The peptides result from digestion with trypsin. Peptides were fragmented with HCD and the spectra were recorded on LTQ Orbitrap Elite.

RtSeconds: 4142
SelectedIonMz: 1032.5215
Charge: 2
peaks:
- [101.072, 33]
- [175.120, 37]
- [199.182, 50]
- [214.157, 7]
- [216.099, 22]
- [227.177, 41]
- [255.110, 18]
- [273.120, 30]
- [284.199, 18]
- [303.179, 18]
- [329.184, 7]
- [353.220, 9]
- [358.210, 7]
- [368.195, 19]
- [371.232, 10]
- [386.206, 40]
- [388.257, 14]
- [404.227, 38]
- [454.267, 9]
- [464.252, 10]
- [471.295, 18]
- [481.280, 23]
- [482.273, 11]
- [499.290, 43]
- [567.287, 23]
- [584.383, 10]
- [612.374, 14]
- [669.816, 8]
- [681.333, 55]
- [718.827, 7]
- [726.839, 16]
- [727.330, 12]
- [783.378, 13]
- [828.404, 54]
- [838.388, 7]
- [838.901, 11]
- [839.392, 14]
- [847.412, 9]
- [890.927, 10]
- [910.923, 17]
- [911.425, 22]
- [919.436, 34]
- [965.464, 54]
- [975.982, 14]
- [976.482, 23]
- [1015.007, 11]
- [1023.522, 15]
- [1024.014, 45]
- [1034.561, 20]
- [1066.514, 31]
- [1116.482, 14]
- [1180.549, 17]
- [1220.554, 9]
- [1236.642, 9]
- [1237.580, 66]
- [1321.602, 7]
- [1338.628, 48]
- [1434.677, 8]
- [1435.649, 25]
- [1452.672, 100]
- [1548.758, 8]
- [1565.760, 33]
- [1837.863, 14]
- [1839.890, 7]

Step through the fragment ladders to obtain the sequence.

The 2+ precursor at m/z 1032.5215 corresponds to a neutral mass of 2063.028 Da.

y series, read from the C-terminus, starting from water plus a proton (19.018):
y1 175.120: +156.102 = R
y2 303.179: +128.059 = Q
y3 404.227: +101.048 = T
y4 567.287: +163.060 = Y
y5 681.333: +114.046 = N
y6 828.404: +147.071 = F
y7 965.464: +137.060 = H
y8 1066.514: +101.050 = T
y9 1180.549: +114.035 = N
y10 1237.580: +57.031 = G
y11 1338.628: +101.048 = T
y12 1452.672: +114.044 = N
y13 1565.760: +113.088 = L/I
y(n) 1837.863: +272.103 = a gap, not read here
Subtracting the last y ion from MH+: 226.17 = possibly L/I + L/I

b series read N-terminus first; origin at a proton (1.007):
b2 227.177: +226.170 = possibly L/I + L/I
b3 284.199: +57.022 = G
b4 371.232: +87.033 = S
b5 499.290: +128.058 = Q
b6 612.374: +113.084 = L/I
b(n) 1236.642: +624.268 = a gap, not read here

These singly charged ions give only part of the sequence: <gap 226.170>GSQLNTGNTHFNYTQR. Leu and Ile weigh the same, so both are written L.

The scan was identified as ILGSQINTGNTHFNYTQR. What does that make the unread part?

IL accounts for the 226.170 gap (calc. 226.168).
Total: 2063.018 Da calculated, 2063.028 Da from the precursor.

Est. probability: 0.99
Matched peaks:
- 175.120: y1 +R
- 303.179: y2 +Q
- 404.227: y3 +T
- 567.287: y4 +Y
- 681.333: y5 +N
- 828.404: y6 +F
- 965.464: y7 +H
- 1066.514: y8 +T
- 1180.549: y9 +N
- 1237.580: y10 +G
- 1338.628: y11 +T
- 669.816: y11(2+)
- 1452.672: y12 +N
- 726.839: y12(2+)
- 1565.760: y13 +I
- 783.378: y13(2+)
- 847.412: y14(2+) +Q
- 890.927: y15(2+) +S
- 1837.863: y16 +G
- 919.436: y16(2+)
- 975.982: y17(2+) +L
- 227.177: b2 +IL
- 284.199: b3 +G
- 371.232: b4 +S
- 499.290: b5 +Q
- 612.374: b6 +I
- 1236.642: b12
- 1220.554: y10-17
- 1321.602: y11-17
- 1435.649: y12-17
- 838.901: y14-17(2+)
- 910.923: y16-17(2+)
- 353.220: b4-18
- 481.280: b5-18
- 199.182: a2
- 471.295: a5
- 584.383: a6
- 1023.522: precursor-18(2+)
- 1024.014: precursor-17(2+)
- 216.099: internal SQ
- 255.110: internal GSQ-18
- 273.120: internal GSQ
- 329.184: internal SQI
- 386.206: internal LGSQ
- 101.072: imm. Q
- 911.425: y16-17(2+) 13C
- 976.482: y17(2+) 13C